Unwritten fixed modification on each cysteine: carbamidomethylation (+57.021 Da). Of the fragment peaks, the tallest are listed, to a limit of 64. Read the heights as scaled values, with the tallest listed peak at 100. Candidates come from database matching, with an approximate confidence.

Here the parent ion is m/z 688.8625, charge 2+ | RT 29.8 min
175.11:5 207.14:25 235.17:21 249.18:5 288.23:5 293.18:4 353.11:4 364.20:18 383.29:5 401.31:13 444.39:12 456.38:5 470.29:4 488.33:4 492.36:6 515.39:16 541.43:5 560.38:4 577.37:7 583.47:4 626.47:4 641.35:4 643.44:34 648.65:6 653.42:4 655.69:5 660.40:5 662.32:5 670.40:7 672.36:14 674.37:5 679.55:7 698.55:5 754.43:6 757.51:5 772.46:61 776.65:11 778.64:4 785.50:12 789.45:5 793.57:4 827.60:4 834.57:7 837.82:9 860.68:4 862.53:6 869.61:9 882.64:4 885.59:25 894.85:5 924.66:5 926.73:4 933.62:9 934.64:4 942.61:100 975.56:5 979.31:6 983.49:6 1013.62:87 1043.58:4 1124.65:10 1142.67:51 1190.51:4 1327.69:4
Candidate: AYEAGLEQAGVIR
Estimated confidence: 95%
Elemental formula: C60H97N17O20
Error: +0.6 ppm
Share of listed intensity explained: 69%
Bonds covered: 11 of 12
Annotation:
y1	175.11
a2	207.14
b2	235.17
y2	288.23
b3	364.20
y4	444.39
b5	492.36
y5	515.39
a6	577.37
y6-NH3	626.47
y6	643.44
y12++	653.42
y7-H2O	754.43
y7	772.46
b8	862.53
y8	885.59
y9-H2O	924.66
b9	933.62
b9 M+1	934.64
y9	942.61
y10	1013.62
y11-H2O	1124.65
y11	1142.67

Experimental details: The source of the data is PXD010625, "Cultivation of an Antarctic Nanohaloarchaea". The sample: run type: fraction series; organism: Candidatus Nanohaloarchaeum antarcticus with Halorubrum lacusprofundi (enrichment co-culture); material: cells (whole cell protein extract); extract: SDS-PAGE gel slice, in-gel trypsin digest; fraction: gel slice 95-175 kDa. Proteins were digested with trypsin. The instrument was Orbitrap Fusion Lumos. Fragment tolerance: 0.5 m/z.